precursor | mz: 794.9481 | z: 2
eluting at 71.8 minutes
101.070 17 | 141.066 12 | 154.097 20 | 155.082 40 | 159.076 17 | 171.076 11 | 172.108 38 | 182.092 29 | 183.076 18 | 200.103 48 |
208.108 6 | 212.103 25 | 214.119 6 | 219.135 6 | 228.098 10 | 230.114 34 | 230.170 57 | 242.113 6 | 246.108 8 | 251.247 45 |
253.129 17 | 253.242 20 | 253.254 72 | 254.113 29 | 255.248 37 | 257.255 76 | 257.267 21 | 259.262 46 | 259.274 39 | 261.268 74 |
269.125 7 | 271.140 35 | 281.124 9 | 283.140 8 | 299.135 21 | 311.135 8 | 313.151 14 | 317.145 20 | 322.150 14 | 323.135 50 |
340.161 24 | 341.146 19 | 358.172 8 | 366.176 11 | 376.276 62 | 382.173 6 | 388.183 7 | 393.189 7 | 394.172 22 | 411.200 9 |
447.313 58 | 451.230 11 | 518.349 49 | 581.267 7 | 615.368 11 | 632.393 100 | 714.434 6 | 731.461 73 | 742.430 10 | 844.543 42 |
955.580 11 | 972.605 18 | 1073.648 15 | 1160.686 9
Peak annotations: 101.070 a1, 141.066 int AS-H2O, 159.076 int AS, 172.108 a2, 182.092 b2-H2O, 183.076 b2-NH3, 200.103 b2, 212.103 int TQ-H2O, 214.119 int VN, 228.098 int SAS-H2O, 230.114 int TQ, 230.170 intact tag, 246.108 int SAS, 253.129 b3-H2O, 254.113 b3-NH3, 271.140 b3, 299.135 int STQ-H2O, 317.145 int STQ, 340.161 b4-H2O, 341.146 b4-NH3, 358.172 b4, 376.276 y1, 388.183 int ASTQ, 411.200 b5-H2O, 447.313 y2, 518.349 y3, 615.368 y4-NH3, 632.393 y4, 714.434 y5-NH3, 731.461 y5, 844.543 y6, 955.580 y7-NH3, 972.605 y7, 1073.648 y8, 1160.686 y9
Candidate peptides: {"QAASASTQLVNAAK(tmt)": 0.99}
Formula: C64[13C]4H118N19[15N]O23; Monoisotopic mass: 1587.8783 Da; Intensity explained: 58%; Bond coverage: 12 of 13; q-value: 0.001; Protein's organism: Mytilus galloprovincialis; Observed mass: 1587.882 Da

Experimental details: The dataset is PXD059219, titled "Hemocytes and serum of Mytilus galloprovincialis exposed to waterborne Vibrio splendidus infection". Organism of origin: Mytilus galloprovincialis. Sample conditions: run type: fraction series; material: hemocytes; tmt mix: 5 control and 5 Vibrio splendidus infected pools; fraction: high pH fraction 3. The proteins were cleaved with trypsin. These spectra were measured on LTQ Orbitrap Elite.